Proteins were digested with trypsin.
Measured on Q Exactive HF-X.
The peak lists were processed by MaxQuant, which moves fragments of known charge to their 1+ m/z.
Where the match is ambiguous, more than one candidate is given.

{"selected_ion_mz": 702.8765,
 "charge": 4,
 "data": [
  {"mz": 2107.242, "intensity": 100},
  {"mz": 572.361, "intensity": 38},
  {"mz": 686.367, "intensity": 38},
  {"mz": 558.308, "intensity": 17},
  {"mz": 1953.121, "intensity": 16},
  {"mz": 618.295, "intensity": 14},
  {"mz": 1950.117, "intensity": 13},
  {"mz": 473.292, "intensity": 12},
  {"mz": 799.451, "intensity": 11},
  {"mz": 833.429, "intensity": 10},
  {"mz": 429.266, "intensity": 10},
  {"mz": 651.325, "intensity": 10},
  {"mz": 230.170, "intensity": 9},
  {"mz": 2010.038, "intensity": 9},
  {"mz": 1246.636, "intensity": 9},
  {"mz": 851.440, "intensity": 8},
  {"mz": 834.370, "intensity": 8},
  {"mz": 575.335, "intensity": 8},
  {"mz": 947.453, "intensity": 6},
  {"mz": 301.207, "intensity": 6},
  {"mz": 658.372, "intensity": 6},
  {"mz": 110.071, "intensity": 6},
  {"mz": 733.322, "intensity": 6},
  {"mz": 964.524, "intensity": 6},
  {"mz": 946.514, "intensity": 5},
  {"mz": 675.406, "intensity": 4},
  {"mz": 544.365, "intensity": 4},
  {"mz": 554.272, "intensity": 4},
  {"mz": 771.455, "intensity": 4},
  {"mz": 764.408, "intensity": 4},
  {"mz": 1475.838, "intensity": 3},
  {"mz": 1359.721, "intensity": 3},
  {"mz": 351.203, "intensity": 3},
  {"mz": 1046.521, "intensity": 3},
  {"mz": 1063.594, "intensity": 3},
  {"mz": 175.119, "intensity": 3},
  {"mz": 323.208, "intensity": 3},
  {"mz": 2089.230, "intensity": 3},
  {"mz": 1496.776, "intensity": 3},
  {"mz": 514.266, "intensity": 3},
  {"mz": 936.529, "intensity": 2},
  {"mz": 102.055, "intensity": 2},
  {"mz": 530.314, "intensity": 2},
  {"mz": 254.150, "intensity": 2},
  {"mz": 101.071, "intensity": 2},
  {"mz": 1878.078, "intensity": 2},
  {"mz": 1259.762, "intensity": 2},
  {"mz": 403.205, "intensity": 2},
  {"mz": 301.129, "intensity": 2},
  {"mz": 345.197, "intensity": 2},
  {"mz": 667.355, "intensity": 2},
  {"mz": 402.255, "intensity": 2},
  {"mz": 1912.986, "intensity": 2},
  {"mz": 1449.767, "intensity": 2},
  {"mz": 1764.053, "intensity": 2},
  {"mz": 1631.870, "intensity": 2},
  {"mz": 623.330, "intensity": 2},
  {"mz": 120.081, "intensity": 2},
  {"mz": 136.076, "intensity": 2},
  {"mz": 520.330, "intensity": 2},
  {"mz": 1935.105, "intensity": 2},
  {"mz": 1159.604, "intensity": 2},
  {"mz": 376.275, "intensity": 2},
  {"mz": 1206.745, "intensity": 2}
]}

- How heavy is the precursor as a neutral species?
  Subtract 1.00728 from the m/z and multiply the result by 4: 2807.477 Da.

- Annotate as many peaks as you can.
  b4 at 686.367, b3 at 558.308, y5 at 618.295, b5 at 799.451, b2 at 429.266, internal PPGVYH at 651.325, whole tag at 230.170, y18 at 2010.038, y11 at 1246.636, y7 at 834.370, y8 at 947.453, b1 at 301.207, a4 at 658.372, H immonium at 110.071, y6 at 733.322, internal PGVYH at 554.272, a5 at 771.455, y12 at 1359.721, internal PPGV at 351.203, y9 at 1046.521, y1 at 175.119, y13 at 1496.776, internal PPGVY at 514.266, E immonium at 102.055, a3 at 530.314, internal PGV at 254.150, Q immonium at 101.071, y3 at 403.205, internal PGVYHI at 667.355, y17 at 1912.986, b11 at 1449.767, b13-H2O at 1631.870, Y immonium at 136.076, y10 at 1159.604

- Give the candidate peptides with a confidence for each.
  (tmt)-AQEQIPPGVYHISLVLTDSQNNR 0.99

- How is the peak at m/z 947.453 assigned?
  The peak at m/z 947.453 is y8: the last 8 residues (LTDSQNNR), charge 1+.

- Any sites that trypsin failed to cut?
  None.

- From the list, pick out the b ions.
  b1, b2, b3, b4, b5 and b11.